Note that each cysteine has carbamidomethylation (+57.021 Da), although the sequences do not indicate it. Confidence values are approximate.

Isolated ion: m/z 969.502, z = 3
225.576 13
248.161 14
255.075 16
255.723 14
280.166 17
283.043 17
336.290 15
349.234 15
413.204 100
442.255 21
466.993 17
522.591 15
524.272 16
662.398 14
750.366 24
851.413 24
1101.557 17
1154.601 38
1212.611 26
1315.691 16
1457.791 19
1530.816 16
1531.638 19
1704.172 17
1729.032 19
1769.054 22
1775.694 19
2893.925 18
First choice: SVPTVDPTLLNAQQQGGVHLTPEEFTK
P(correct): 60%
Peak annotations: 248.16: y_2+, 413.20: internal-PTVD, 524.27: y_4+, 750.37: y_6+, 851.41: y_7+, 1101.56: y_9+, 1154.60: y_21++

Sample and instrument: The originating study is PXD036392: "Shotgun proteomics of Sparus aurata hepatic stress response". Taxon: Sparus aurata. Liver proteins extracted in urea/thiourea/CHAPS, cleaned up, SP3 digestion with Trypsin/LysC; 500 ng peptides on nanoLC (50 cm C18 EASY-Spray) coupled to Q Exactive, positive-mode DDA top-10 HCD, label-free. Conditions of this sample: material: liver; trial: net handling; time: 45 days. Proteins were cut into peptides with trypsin. The peptides were measured on Q Exactive.